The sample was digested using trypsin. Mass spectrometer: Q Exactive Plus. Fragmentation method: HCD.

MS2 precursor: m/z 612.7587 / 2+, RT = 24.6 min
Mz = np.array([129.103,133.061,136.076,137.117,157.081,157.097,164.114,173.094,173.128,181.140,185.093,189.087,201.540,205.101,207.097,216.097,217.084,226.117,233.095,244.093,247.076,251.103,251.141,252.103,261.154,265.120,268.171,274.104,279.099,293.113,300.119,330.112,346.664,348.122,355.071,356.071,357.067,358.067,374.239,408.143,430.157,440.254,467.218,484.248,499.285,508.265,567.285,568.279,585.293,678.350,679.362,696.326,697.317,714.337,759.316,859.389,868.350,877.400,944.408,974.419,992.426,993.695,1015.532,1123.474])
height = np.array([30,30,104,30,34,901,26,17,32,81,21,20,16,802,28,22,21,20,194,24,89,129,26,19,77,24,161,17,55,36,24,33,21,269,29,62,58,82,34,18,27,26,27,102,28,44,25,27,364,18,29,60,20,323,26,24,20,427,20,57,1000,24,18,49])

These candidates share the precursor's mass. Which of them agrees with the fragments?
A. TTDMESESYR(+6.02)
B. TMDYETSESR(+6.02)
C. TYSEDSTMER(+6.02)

It's B: TMDYETSESR(+6.02).

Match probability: 99%
Ion assignments: 136.08 (immonium Y) | 164.11 (y1-NH3) | 181.14 (y1) | 189.09 (int TS) | 205.10 (a2) | 217.08 (int SE) | 233.10 (b2) | 247.08 (int MD) | 251.10 (int DY-CO) | 265.12 (int YE-CO) | 268.17 (y2) | 279.10 (int DY) | 293.11 (int YE) | 330.11 (b3-H2O) | 348.12 (b3) | 408.14 (int DYE) | 467.22 (y4-NH3) | 484.25 (y4) | 567.29 (y5-H2O) | 585.29 (y5) | 696.33 (y6-H2O) | 714.34 (y6) | 859.39 (y7-H2O) | 877.40 (y7) | 974.42 (y8-H2O) | 992.43 (y8) | 1123.47 (y9)